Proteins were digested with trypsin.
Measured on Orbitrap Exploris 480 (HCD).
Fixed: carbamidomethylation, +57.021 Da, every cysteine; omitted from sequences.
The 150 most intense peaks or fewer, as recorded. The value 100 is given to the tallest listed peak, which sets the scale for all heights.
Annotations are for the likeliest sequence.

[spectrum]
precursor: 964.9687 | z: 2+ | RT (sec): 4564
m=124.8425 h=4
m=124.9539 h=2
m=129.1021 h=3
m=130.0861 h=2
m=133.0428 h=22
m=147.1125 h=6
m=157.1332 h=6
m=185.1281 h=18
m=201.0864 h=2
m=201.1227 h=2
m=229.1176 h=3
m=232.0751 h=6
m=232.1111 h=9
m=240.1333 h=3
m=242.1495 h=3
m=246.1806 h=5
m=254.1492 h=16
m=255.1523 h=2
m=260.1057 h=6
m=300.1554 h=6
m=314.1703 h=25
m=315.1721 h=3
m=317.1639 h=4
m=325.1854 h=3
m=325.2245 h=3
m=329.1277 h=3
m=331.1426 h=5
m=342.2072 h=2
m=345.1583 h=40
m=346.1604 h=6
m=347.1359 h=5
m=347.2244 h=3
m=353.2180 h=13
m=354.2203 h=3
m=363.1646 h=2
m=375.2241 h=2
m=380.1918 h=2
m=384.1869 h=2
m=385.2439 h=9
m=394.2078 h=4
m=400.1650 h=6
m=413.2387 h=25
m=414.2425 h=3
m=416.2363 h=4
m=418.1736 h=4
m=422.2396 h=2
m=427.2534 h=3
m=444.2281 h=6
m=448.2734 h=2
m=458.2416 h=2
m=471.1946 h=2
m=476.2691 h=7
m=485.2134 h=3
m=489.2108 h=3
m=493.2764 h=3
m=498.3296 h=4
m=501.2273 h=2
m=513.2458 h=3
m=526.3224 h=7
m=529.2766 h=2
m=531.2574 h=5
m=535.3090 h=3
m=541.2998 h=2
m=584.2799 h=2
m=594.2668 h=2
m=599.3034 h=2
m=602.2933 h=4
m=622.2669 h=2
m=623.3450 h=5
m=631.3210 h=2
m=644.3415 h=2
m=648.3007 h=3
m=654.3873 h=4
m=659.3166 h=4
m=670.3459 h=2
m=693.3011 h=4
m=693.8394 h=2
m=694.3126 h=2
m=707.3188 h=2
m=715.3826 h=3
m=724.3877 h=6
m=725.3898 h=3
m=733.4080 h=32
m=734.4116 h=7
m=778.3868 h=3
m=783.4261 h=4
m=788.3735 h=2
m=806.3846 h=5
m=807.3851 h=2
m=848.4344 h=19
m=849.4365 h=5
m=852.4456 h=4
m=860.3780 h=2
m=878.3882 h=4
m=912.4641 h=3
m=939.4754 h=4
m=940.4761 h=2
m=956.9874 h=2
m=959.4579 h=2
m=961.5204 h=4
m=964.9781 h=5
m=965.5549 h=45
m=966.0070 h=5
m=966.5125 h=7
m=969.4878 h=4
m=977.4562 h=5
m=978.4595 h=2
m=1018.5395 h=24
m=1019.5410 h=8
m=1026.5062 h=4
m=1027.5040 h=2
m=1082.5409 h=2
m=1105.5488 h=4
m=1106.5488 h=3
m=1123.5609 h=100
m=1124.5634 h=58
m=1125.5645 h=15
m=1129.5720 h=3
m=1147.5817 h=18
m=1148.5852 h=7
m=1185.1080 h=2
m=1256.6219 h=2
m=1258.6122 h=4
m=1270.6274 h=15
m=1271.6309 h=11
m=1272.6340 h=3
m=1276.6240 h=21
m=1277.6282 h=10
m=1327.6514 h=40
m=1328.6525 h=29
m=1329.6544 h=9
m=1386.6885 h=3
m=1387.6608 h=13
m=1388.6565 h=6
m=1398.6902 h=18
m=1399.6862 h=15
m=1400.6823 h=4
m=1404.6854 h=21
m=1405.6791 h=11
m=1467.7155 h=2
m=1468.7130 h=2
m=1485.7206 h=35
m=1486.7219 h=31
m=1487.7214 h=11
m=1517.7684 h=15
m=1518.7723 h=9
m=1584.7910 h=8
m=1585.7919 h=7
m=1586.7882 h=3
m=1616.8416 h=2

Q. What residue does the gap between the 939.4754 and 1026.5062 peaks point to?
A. Peak-to-peak difference 87.0308; matches serine (S), residue mass 87.0320.

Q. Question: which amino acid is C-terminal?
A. It is lysine (K).

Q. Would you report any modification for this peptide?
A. No, none to report.

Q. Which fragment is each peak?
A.
147.1125  y1
246.1806  y2
375.2241  y3
476.2691  y4
623.3450  y5
724.3877  y6
852.4456  y7
939.4754  y8
1026.5062  y9
1123.5609  y10
1270.6274  y11
1327.6514  y12
1398.6902  y13
1485.7206  y14
1584.7910  y15
185.1281  b2
345.1583  b3
444.2281  b4
531.2574  b5
602.2933  b6
659.3166  b7
806.3846  b8
129.1021  y1-H2O
130.0861  y1-NH3
1105.5488  y10-H2O
1467.7155  y14-H2O
513.2458  b5-H2O
584.2799  b6-H2O
788.3735  b8-H2O
157.1332  a2
317.1639  a3
631.3210  a7
778.3868  a8
964.9781  prec^2
201.1227  int. EV-CO
229.1176  int. EV
232.0751  int. AC
232.1111  int. CV-CO
260.1057  int. CV
329.1277  int. CVS-H2O
331.1426  int. ACV
347.1359  int. CVS
363.1646  int. SAGF
418.1736  int. ACVS
501.2273  int. PSSQT
648.3007  int. PSSQTF
133.0428  immonium C(cam)
346.1604  b3 13C
725.3898  y6 13C
807.3851  b8 13C
940.4761  y8 13C
1027.5040  y9 13C
1106.5488  y10-H2O 13C
1124.5634  y10 13C
1125.5645  y10 13C2
1271.6309  y11 13C
1272.6340  y11 13C2
1328.6525  y12 13C
1329.6544  y12 13C2
1399.6862  y13 13C
1400.6823  y13 13C2
1468.7130  y14-H2O 13C
1486.7219  y14 13C
1487.7214  y14 13C2
1585.7919  y15 13C
1586.7882  y15 13C2

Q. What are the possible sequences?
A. IACVSAGFPSSQTFTEVK (prob. 99%)
Further peaks fit a co-eluting peptide: LAEVIQEEGIDPTSTSLK, 2+, precursor 965.50. Ions: b3 314.1703, b4 413.2387, y4 448.2734, b5 526.3224, y5 535.3090, y7 733.4080, b7 783.4261, y8 848.4344, b8 912.4641, y9 961.5204, b9 969.4878, y10 1018.5395, y11 1147.5817, y12 1276.6240, y13 1404.6854, y14 1517.7684, y15 1616.8416